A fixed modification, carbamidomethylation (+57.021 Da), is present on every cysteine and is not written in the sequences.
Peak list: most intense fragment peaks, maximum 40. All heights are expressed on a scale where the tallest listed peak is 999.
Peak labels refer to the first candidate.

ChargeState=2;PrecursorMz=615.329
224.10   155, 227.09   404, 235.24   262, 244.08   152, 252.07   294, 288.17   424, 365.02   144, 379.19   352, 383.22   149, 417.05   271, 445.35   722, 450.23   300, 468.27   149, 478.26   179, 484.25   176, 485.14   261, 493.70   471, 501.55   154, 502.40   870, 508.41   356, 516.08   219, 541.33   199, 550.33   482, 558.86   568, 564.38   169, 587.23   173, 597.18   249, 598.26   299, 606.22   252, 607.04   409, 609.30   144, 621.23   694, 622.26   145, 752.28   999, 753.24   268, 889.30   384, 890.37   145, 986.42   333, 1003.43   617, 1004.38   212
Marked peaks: 379.19 y3; 621.23 y5; 752.28 y6; 889.30 y7; 445.35 y7^2; 1003.43 y8; 502.40 y8^2; 558.86 y9^2; 227.09 b2; 478.26 b4; 609.30 b5; 450.23 a4; 606.22 precursor-H2O^2; 622.26 y5 isotope; 753.24 y6 isotope; 1004.38 y8 isotope
Candidate: ILNHMLEGFR [99%]
Calculated mass: 1228.6387 Da | Share of listed intensity explained: 54% | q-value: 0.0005 | Protein: Oligopeptidase PepF (pepF, O31605) | Measured neutral mass: 1228.643 Da | Peptide ends: one end was not made by the enzyme | Order not fixed by the main ion series: L6-E7, G8-R10

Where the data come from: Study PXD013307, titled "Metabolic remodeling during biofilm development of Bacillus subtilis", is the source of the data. In terms of species, the sample is from Bacillus subtilis subsp. subtilis NCIB 3610 = ATCC 6051 = DSM 10. Experimental condition: strain: NCIB 3610; material: pellicle biofilm cells; time: 32 h. Digestion protease: trypsin. These are HCD spectra. Fragment m/z values are accurate only to about 0.5.